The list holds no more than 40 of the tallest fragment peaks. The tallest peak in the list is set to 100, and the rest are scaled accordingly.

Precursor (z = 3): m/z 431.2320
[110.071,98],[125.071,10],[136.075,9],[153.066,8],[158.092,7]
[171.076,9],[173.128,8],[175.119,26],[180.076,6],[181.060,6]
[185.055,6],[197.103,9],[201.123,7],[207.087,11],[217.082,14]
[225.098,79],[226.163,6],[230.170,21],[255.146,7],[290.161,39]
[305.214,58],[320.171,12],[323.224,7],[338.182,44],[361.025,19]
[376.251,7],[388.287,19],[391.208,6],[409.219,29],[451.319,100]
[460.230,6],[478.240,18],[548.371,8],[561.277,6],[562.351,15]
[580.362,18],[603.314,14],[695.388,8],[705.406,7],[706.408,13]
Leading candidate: HSLASTDEK[TMTpro], probability 0.99
Molecular formula: C48[13C]7H91N13[15N]2O20; Precursor error: +0.1 ppm; Protein match: Prolow-density lipoprotein receptor-related protein 1 (Lrp1, Q91ZX7); Taxon: Mus musculus; Residues whose order the peaks leave open: H1-S2, S5-T6
Peaks accounted for: y1 at 451.319, Imm-H at 110.071, b2 at 225.098, intact tag at 305.214, b3 at 338.182, b4 at 409.219, b5-H2O at 478.240, y2 at 580.362, y2-H2O at 562.351, internal TD at 217.082, b3-H2O at 320.171, b2-H2O at 207.087, a2 at 197.103, internal SL-CO at 173.128, y3 at 695.388, internal SL at 201.123, y1²⁺ at 226.163, b4-H2O at 391.208

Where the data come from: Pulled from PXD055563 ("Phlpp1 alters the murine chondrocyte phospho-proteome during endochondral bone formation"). Sample source (organism): Mus musculus. The sample: material: chondrocytes; extract: total protein (unenriched); fraction: 11. For digestion, trypsin was used. Instrument for these spectra: Orbitrap Fusion Lumos.